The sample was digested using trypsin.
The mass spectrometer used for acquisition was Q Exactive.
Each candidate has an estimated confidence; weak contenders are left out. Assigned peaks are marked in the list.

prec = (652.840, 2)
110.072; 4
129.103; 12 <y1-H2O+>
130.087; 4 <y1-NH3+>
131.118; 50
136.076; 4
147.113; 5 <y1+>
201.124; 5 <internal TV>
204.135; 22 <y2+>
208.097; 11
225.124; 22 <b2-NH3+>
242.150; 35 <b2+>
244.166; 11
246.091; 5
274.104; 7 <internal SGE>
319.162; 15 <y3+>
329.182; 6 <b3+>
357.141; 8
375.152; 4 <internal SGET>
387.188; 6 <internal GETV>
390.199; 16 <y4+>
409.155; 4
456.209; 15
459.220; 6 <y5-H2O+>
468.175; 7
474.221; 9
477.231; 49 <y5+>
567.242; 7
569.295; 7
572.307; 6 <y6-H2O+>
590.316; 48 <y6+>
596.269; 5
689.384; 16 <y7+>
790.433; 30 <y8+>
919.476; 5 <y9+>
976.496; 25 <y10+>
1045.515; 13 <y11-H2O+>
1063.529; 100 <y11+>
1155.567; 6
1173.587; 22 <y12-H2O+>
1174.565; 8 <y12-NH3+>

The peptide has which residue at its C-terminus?
Lysine [K].

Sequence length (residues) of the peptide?
Length: 13 residues.

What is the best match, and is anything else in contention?
LQSGETVLSADGK
Posterior probability: 99%

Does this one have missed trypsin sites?
Count: 0.